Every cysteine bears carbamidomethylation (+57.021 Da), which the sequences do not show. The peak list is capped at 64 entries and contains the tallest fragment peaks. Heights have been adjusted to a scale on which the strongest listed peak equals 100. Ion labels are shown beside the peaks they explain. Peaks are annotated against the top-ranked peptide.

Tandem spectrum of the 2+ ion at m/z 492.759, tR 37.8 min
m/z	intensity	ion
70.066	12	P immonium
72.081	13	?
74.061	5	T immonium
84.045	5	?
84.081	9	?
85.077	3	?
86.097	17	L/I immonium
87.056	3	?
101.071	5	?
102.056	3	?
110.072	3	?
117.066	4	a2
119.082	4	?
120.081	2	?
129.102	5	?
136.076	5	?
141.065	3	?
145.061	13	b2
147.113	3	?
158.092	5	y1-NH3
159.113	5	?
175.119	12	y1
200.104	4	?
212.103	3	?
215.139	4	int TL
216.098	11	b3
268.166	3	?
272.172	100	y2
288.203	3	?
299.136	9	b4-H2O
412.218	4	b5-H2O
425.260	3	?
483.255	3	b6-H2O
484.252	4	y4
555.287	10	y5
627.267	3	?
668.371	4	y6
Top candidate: SGATLAPDPR
Assignment confidence: 0.99
Bonds covered: 7 of 9 | Source protein: Uncharacterized protein (CHLRE_11g469450v5, A0A2K3D880) | Protein positions: 16-25 | Protein's organism: Chlamydomonas reinhardtii | Precursor neutral mass: 983.503 Da | Order not fixed by the main ion series: S1-G2, P7-D8

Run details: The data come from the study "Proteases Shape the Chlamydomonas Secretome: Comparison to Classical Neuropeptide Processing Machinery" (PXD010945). The biological source of the sample is Chlamydomonas reinhardtii. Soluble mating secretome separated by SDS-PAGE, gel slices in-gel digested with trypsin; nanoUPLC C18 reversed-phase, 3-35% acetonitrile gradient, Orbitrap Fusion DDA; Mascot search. Experimental condition: material: soluble secretome of mating gametes; extract: SDS-PAGE gel slice, tryptic digest. Digestion of the proteins employed trypsin. The spectra were recorded on Orbitrap Fusion.